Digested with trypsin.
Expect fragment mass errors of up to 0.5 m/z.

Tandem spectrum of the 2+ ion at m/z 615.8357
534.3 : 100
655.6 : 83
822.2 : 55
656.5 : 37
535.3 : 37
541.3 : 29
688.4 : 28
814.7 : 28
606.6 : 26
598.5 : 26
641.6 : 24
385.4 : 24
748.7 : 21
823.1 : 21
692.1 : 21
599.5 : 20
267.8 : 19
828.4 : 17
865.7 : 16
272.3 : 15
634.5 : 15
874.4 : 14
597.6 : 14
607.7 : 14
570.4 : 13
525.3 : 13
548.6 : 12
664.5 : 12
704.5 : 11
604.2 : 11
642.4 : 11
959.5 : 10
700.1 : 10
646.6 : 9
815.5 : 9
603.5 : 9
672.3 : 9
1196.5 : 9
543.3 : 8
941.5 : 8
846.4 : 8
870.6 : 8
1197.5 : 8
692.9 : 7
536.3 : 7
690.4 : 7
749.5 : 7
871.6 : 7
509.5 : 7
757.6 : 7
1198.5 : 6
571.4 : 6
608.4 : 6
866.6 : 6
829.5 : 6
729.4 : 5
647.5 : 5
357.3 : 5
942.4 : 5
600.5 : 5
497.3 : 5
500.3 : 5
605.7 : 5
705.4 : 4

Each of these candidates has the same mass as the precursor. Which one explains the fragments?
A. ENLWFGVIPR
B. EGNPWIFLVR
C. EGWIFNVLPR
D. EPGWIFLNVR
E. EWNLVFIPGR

Candidate A, ENLWFGVIPR. Ion types: b and y; matched: 10 for A, 2 for B, 5 for C, 0 for D and 3 for E.

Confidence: high
Explained peaks:
ion	m/z
y2	272.3
b3	357.3
y3	385.4
b4-18	525.3
y5	541.3
b4	543.3
b5-18	672.3
y6	688.4
b5	690.4
b6-18	729.4
b7-18	828.4
b7	846.4
y7	874.4
b8-18	941.5
b8	959.5